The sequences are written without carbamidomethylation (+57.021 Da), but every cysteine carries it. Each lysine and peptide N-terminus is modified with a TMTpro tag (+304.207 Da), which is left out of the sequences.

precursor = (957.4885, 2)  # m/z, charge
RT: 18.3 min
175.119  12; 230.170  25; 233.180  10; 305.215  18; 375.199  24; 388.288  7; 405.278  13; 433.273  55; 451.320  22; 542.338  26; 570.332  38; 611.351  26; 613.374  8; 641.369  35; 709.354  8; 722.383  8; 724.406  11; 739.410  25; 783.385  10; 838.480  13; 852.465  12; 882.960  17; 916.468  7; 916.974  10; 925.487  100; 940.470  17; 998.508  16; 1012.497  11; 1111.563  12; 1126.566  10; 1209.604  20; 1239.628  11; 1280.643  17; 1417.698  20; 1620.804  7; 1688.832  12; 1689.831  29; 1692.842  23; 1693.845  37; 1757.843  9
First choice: QHAM[Oxidation]QCVQCK, probability 0.99
Modifications: oxidation on M4 | Molecular formula: C66[13C]14H134N20[15N]4O23S3 | Calculated monoisotopic mass: 1912.9567 Da | Error: +3.0 ppm | Source protein: Four and a half LIM domains protein 2 (FHL2, Q14192) | Residues: 157-166 | Taxon: Homo sapiens | Order not shown by the fragments: none
Labelled peaks: 305.215 -> intact tag, 405.278 -> a1, 433.273 -> b1, 451.320 -> y1, 542.338 -> a2, 570.332 -> b2, 611.351 -> y2, 613.374 -> a3, 641.369 -> b3, 722.383 -> y3-17, 724.406 -> b4-64, 739.410 -> y3, 838.480 -> y4, 852.465 -> b5-64, 916.468 -> b5, 925.487 -> prec-64(2+), 998.508 -> y5, 1012.497 -> b6-64, 1111.563 -> b7-64, 1126.566 -> y6, 1209.604 -> y7-64, 1239.628 -> b8-64, 1280.643 -> y8-64, 1417.698 -> y9-64

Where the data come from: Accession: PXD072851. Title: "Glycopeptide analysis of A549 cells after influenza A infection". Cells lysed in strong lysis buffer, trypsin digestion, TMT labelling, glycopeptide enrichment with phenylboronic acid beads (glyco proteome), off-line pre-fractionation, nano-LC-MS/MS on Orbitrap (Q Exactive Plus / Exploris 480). Proteins were proteolysed with trypsin. Peptide fragmentation: HCD.